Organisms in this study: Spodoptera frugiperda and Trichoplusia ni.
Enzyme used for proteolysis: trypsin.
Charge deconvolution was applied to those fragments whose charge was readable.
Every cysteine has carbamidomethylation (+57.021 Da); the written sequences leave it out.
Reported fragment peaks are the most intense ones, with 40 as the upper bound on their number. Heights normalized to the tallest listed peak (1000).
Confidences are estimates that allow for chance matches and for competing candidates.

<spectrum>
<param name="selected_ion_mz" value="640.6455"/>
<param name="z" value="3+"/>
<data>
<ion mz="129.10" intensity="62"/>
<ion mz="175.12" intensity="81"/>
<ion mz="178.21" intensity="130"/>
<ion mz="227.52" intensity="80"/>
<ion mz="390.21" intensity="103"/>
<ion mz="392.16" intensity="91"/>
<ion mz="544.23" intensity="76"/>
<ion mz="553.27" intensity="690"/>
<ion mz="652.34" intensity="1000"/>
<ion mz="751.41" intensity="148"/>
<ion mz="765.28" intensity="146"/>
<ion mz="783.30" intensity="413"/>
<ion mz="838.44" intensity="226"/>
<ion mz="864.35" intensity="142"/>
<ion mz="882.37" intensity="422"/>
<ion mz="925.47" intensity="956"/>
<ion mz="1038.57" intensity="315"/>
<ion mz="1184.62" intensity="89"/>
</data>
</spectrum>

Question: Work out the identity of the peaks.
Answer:
  175.12 y1+
  390.21 y3+
  392.16 b8++
  553.27 y4+
  652.34 y5+
  751.41 y6+
  765.28 b8-H2O+
  783.30 b8+
  838.44 y7+
  864.35 b9-H2O+
  882.37 b9+
  925.47 y8+
  1038.57 y9+

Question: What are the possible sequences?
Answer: ASGHNDNSVISSVVYTNR 99%